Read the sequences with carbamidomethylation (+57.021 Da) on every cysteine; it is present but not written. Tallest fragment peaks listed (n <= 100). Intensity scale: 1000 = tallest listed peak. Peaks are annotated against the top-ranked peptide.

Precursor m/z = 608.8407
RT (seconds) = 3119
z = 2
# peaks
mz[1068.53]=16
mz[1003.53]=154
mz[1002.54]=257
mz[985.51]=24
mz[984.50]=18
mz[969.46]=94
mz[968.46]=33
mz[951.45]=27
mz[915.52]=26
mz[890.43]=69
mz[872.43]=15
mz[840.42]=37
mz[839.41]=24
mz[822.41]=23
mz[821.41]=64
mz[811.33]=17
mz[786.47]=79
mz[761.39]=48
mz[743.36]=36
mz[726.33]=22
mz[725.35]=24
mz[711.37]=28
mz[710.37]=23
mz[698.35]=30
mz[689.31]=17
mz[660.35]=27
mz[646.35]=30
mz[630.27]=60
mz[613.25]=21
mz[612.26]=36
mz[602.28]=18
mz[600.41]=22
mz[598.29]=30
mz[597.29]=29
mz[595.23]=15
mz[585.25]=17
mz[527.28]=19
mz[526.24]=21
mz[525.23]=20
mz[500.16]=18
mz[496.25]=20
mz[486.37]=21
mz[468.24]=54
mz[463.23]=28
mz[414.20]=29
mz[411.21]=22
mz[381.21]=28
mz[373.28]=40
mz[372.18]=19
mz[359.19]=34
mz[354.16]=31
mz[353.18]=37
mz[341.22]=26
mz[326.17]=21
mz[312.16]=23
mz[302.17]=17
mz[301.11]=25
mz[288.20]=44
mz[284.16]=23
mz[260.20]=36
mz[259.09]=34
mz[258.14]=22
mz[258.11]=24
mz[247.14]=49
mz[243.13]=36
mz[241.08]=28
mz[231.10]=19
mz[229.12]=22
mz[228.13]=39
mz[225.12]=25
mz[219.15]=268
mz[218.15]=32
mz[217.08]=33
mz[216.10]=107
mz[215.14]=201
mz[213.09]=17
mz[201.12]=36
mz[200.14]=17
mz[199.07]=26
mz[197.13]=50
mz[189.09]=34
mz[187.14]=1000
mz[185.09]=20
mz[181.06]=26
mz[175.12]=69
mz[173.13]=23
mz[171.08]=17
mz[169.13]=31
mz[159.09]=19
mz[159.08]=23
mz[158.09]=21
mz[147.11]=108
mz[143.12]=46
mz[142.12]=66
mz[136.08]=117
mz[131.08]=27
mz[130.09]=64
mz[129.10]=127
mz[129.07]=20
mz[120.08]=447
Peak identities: {"y1 +K": 147.11, "y2 +L": 260.20, "y3 +L": 373.28, "y4 +L": 486.37, "y5 +N": 600.41, "y7 +GE": 786.47, "y8 +E": 915.52, "y9 +S": 1002.54, "b2 +TI": 215.14, "b3 +S": 302.17, "y1-H2O": 129.10, "y1-NH3": 130.09, "y9-NH3": 985.51, "b2-H2O": 197.13, "b3-H2O": 284.16, "a2": 187.14, "GEN internal": 301.11, "NLL internal": 341.22, "GENL internal": 414.20}
Match: TISEGENLLLK
Conf.: 99%
Lower-ranked matches: none
Mods: none
Chemical formula: C53H93N13O19
Mass error: -3.5 ppm
Cleavages seen: 8 of 10
Protein match: Dystonin (Dst, Q91ZU6)
Protein positions: 4837-4847
Observed mass: 1215.667 Da
Order not fixed by the main ion series: T1-I2, G5-E6
Likely also present: FVEELESYAK, charge 2, m/z 607.80; its peaks: y2 218.15, b2 247.14, y3 381.21, y4 468.24, y5 597.29, y6 710.37, y7 839.41, y8 968.46

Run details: The sample was taken from Mus musculus. Sample details: material: male germ cells; time: round spermatids; fraction: fraction 1. The digest was prepared with trypsin. Which instrument and fragmentation? Q Exactive HF and HCD.